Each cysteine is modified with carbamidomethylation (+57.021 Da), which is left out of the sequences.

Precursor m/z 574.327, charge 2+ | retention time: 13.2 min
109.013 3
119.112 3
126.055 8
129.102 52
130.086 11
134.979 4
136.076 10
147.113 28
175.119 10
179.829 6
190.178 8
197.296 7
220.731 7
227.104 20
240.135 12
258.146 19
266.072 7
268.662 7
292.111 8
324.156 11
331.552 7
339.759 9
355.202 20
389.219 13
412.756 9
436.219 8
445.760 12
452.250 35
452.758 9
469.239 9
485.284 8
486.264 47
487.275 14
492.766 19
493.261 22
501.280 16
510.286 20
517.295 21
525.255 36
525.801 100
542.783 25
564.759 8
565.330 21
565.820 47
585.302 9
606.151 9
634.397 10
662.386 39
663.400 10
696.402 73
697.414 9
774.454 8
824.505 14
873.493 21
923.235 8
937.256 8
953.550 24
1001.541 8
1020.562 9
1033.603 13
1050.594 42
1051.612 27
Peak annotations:
- 147.113: y1
- 389.219: y3
- 486.264: y4
- 696.402: y6
- 824.505: y7
- 412.756: y7²⁺
- 953.550: y8
- 1050.594: y9
- 525.801: y9²⁺
- 324.156: b3
- 452.250: b4
- 662.386: b6
- 873.493: b8
- 1001.541: b9
- 501.280: b9²⁺
- 129.102: y1-H2O
- 130.086: y1-NH3
- 258.146: y2-NH3
- 469.239: y4-NH3
- 517.295: y9-NH3²⁺
- 492.766: b9-NH3²⁺
- 634.397: a6
- 565.330: parent-H2O²⁺
- 565.820: parent-NH3²⁺
- 227.104: int(PE)
Proposed sequence: PPEKPLPNQK [confident]
Formula: C52H86N14O15 | Theoretical neutral mass: 1146.6397 Da | Cleavages seen: 8 of 9 | Stretches of unproven order: P5-L6

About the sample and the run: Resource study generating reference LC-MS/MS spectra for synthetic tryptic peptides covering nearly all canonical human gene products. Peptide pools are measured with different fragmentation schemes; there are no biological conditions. Method used for fragmentation: HCD. Sample: chemically synthesised peptides.